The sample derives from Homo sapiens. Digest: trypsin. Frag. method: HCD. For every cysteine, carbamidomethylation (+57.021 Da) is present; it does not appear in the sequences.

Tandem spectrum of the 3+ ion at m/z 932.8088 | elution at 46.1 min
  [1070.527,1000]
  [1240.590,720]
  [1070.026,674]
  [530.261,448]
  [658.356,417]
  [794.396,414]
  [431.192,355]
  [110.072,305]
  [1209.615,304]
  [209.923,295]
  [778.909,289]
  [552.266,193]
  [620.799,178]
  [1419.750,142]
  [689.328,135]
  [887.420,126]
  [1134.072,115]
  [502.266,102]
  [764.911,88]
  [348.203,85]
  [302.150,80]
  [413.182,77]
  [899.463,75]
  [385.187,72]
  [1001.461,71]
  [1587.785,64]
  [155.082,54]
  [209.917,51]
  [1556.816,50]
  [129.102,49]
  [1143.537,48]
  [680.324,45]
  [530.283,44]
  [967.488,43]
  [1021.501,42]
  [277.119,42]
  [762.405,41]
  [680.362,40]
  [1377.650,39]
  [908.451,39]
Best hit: PGFEVKPPELDPLHPAANPMEHFAR (very strong)
Mods: none | Precursor mass error: +6.9 ppm | Explained intensity: 90% | Bonds covered: 14 of 24 | Source protein: Arginine-glutamic acid dipeptide repeats protein (RERE, Q9P2R6) | Protein's organism: Homo sapiens
What each peak is: 110.072 (H immonium), 155.082 (b2), 277.119 (internal FE), 302.150 (b3), 348.203 (internal PLH), 413.182 (b4-H2O), 431.192 (b4), 502.266 (a5), 530.261 (b5), 530.283 (y4), 552.266 (internal PPELD), 620.799 (y11(2+)), 658.356 (b6), 680.324 (y12-H2O(2+)), 689.328 (y12(2+)), 778.909 (b14(2+)), 794.396 (y14(2+)), 887.420 (y7), 908.451 (y16(2+)), 1001.461 (y8), 1021.501 (y18(2+)), 1070.026 (y19(2+)), 1070.527 (y19(2+) M+1), 1134.072 (b21(2+)), 1143.537 (y10), 1209.615 (b11), 1240.590 (y11), 1377.650 (y12), 1419.750 (b13), 1556.816 (b14), 1587.785 (y14)